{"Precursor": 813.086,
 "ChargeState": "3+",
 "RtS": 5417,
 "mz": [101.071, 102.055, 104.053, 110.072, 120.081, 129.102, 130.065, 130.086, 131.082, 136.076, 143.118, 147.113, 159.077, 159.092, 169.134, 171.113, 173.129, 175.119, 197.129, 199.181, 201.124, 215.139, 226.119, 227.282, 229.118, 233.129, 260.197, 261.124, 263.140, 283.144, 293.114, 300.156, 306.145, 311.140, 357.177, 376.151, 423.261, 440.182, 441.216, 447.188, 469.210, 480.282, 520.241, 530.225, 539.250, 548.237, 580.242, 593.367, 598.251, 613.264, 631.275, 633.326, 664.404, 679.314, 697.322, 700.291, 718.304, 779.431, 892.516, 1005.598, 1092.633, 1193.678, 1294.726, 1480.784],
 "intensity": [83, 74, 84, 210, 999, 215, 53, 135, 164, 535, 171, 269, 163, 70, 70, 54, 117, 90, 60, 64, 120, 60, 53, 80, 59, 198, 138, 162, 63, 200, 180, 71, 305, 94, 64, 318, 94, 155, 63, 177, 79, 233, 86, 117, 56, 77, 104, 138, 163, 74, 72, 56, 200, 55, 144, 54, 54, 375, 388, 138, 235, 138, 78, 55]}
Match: SAFYEVPYDATTSLLDALGYIK - highly likely, 90%
Mods: none; Formula: C114H169N23O36; Explained intensity: 85%; Cleavages seen: 18 of 21; Specificity: one end was not made by the enzyme; Order not shown by the fragments: S1-A2, P7-Y8, D9-A10
Interpreted peaks:
102.055 immonium E
120.081 immonium F
129.102 y1-H2O
130.086 y1-NH3
131.082 a2
136.076 immonium Y
143.118 internal LG-CO
147.113 y1
159.077 b2
169.134 internal VP-CO
171.113 internal LG
173.129 internal SL-CO
197.129 internal VP
201.124 internal SL
229.118 internal EV
233.129 internal PY-CO
260.197 y2
261.124 internal PY
283.144 internal FY-CO
293.114 internal YE
300.156 internal LDA
306.145 b3
311.140 internal FY
357.177 internal DALG
376.151 internal PYD
423.261 y3
440.182 internal FYE
441.216 a4
447.188 internal PYDA
469.210 b4
480.282 y4
539.250 internal FYEV
548.237 internal PYDAT
580.242 b5-H2O
593.367 y5
598.251 b5
664.404 y6
679.314 b6-H2O
697.322 b6
779.431 y7
892.516 y8
1005.598 y9
1092.633 y10
1193.678 y11
1294.726 y12
1480.784 y14

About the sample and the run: Digestion enzyme: trypsin. How were the ions fragmented? By HCD.